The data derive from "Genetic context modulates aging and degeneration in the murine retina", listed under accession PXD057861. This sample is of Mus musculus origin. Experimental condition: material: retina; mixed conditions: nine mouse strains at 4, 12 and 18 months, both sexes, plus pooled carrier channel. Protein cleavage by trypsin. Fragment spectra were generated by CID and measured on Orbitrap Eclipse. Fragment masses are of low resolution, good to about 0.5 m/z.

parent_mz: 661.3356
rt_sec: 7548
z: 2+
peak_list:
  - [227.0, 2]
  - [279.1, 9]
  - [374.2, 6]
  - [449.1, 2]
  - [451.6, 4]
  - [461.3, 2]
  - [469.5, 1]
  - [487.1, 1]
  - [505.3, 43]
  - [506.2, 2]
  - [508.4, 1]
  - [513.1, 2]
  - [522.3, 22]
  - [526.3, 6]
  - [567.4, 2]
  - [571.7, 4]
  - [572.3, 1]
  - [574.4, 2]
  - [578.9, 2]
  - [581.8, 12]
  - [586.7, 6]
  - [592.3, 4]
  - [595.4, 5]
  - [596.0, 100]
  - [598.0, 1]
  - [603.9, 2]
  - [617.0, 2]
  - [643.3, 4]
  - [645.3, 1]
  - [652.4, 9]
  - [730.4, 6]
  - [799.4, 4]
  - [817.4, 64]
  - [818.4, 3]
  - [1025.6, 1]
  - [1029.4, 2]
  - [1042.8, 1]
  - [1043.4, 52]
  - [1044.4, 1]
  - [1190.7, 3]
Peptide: [TMTpro]-FDYSPEFL
Certainty: 99%
Calculated monoisotopic mass: 1320.6563 Da; Precursor mass error: +0.3 ppm; Backbone bonds with an ion: 5 of 7; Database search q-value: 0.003; Measured neutral mass: 1320.657 Da; Residues whose order the peaks leave open: F1-D2, P5-E6
Marked peaks: 279.1 y2 | 505.3 y4 | 506.2 y4 M+1 | 567.4 b2 | 574.4 y5-18 | 592.3 y5 | 652.4 precursor-18^2 | 730.4 b3 | 799.4 b4-18 | 817.4 b4 | 818.4 b4 M+1 | 1043.4 b6 | 1044.4 b6 M+1 | 1190.7 b7